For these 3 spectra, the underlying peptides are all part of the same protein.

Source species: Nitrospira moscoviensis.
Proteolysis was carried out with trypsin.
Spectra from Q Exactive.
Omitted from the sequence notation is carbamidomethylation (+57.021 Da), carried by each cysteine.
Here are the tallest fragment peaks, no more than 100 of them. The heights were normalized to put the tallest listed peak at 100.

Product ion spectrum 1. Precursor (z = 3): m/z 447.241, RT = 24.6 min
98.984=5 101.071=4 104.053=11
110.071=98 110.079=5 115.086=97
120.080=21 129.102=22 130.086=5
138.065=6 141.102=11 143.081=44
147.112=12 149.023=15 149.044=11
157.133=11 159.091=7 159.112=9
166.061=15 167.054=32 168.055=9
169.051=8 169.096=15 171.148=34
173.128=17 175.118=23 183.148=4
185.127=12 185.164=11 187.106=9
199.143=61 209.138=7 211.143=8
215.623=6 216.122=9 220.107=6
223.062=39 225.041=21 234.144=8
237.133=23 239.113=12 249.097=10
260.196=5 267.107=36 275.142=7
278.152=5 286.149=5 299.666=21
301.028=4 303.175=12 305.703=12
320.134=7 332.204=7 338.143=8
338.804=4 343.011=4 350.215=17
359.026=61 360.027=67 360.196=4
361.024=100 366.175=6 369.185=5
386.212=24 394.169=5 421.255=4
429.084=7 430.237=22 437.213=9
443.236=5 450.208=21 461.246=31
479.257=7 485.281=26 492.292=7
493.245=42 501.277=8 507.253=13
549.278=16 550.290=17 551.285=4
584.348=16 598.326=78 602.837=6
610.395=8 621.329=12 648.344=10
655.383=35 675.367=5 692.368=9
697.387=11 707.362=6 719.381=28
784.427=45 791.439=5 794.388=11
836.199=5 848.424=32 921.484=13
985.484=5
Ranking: {"AALVHEAVVM[Oxidation]QR": 0.99}
Fragment matches:
  101.07 Q immonium
  104.05 M immonium
  110.07 H immonium
  115.09 a2
  143.08 b2
  175.12 y1
  275.14 y4(2+)
  286.15 y2-NH3
  303.18 y2
  320.13 int HEA-H2O
  338.14 int HEA
  350.22 int LVH
  360.20 y6(2+)
  366.18 int VHE
  386.21 y3-CH4SO
  421.26 int ALVH
  437.21 int VHEA
  450.21 y3
  461.25 y8-CH4SO(2+)
  479.26 int LVHE
  485.28 y4-CH4SO
  492.29 b5
  493.25 y8(2+)
  549.28 y4
  584.35 y5-CH4SO
  621.33 b6
  648.34 y5
  655.38 y6-CH4SO
  692.37 b7
  719.38 y6
  784.43 y7-CH4SO
  791.44 b8
  848.42 y7
  921.48 y8-CH4SO
  985.48 y8

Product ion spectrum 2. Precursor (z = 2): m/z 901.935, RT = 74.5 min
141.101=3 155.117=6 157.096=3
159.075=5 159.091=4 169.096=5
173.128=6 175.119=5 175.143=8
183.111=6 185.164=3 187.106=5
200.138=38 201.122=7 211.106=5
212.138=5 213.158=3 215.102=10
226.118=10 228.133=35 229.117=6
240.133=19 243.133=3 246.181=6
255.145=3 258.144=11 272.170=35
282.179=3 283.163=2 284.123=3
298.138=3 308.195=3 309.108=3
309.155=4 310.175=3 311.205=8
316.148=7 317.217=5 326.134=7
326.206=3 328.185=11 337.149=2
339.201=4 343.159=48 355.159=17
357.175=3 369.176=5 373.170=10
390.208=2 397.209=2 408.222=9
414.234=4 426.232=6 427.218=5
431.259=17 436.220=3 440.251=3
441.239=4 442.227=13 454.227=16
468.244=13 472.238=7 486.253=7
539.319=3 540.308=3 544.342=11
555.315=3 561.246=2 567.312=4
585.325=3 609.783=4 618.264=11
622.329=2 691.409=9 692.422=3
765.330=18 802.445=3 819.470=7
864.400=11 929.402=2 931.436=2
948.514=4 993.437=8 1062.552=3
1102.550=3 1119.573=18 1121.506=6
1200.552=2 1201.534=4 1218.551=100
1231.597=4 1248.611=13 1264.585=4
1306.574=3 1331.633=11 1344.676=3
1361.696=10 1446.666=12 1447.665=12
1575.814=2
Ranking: {"VGTVDLPQEVFGCEPR": 0.99}
Fragment matches:
  157.10 b2
  175.12 y1
  240.13 b3-H2O
  255.15 y2-NH3
  258.14 b3
  272.17 y2
  298.14 int TVD-H2O
  316.15 int TVD
  328.19 int VDL
  337.15 int PQE-H2O
  339.20 b4-H2O
  355.16 int PQE
  357.18 int QEV
  373.17 int GTVD
  454.23 b5-H2O
  468.24 int LPQE
  472.24 b5
  561.25 y4
  567.31 b6-H2O
  585.33 b6
  609.78 y10(2+)
  618.26 y5
  765.33 y6
  864.40 y7
  993.44 y8
  1121.51 y9
  1200.55 y10-H2O
  1201.53 y10-NH3
  1218.55 y10
  1331.63 y11
  1446.67 y12
  1447.67 y12+i

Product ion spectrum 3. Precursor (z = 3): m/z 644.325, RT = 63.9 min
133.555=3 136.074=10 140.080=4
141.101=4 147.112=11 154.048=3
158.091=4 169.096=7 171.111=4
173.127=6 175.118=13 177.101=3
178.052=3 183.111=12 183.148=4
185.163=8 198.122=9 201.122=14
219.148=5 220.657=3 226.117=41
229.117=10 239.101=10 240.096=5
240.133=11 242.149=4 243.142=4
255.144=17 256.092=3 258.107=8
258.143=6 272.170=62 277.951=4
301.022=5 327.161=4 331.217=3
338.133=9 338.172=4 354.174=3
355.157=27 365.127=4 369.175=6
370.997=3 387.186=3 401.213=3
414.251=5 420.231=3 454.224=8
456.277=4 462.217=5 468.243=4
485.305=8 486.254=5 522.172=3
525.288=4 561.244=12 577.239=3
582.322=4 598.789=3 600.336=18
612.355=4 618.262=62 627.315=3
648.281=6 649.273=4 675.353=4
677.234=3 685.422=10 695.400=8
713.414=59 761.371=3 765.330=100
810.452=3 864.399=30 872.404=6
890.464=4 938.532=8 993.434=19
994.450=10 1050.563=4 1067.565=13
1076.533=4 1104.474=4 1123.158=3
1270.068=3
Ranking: {"KVGTVDLPQEVFGCEPR": 0.99}
Fragment matches:
  158.09 y1-NH3
  173.13 int TV-CO
  175.12 y1
  183.11 int TV-H2O
  198.12 int PQ-CO
  201.12 int TV
  226.12 int PQ
  229.12 int DL
  240.10 int QE-H2O
  240.13 int VGT-H2O
  255.14 y2-NH3
  258.11 int QE
  258.14 int VGT
  272.17 y2
  355.16 int PQE
  365.13 int FGC
  401.21 y3
  454.22 int DLPQ
  468.24 int LPQE
  485.31 b5
  561.24 y4
  582.32 b6-H2O
  600.34 b6
  618.26 y5
  685.42 a7
  695.40 b7-H2O
  713.41 b7
  765.33 y6
  864.40 y7
  938.53 b9
  993.43 y8
  1067.57 b10
  1104.47 y9-NH3

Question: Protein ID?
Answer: Large ribosomal subunit protein uL4 (rplD, A0A0K2G9L7).

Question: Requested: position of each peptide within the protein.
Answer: KVGTVDLPQEVFGCEPR (13-29), VGTVDLPQEVFGCEPR (14-29), AALVHEAVVMQR (30-41).

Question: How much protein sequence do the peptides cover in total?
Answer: The coverage comes to 29 of 207 residues, or 14%.